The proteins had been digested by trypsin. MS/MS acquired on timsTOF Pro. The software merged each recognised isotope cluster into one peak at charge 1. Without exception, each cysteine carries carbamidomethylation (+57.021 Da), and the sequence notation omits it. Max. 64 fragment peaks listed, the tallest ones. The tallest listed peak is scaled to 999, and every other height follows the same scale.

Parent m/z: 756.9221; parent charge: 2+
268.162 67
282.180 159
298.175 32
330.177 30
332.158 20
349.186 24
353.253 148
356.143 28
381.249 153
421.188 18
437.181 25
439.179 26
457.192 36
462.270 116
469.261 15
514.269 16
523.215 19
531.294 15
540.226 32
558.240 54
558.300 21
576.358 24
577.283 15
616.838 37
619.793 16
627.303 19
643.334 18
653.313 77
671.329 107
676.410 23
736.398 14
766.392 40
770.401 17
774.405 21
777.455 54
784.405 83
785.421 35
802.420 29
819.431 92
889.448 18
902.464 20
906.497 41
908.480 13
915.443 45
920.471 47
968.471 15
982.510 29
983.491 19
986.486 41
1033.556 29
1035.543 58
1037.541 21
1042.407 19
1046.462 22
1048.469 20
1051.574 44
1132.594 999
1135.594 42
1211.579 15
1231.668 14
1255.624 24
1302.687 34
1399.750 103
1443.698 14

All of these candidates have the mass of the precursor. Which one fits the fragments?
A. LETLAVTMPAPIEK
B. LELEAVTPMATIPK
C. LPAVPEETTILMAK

LPAVPEETTILMAK, choice C.

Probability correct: 99%
Peak identities:
* 349.186 = y3 +MAK
* 462.270 = y4 +L
* 676.410 = y6 +TI
* 777.455 = y7 +T
* 906.497 = y8 +E
* 1035.543 = y9 +E
* 1132.594 = y10 +P
* 1231.668 = y11 +V
* 1302.687 = y12 +A
* 1399.750 = y13 +P
* 282.180 = b3 +LPA
* 381.249 = b4 +V
* 736.398 = b7 +PEE
* 1051.574 = b10 +TTI
* 332.158 = y3-17
* 643.334 = y12-17^2
* 819.431 = b8-18
* 920.471 = b9-18
* 1033.556 = b10-18
* 353.253 = a4
* 356.143 = internal PEE
* 457.192 = internal PEET
* 558.240 = internal PEETT
* 671.329 = internal PEETTI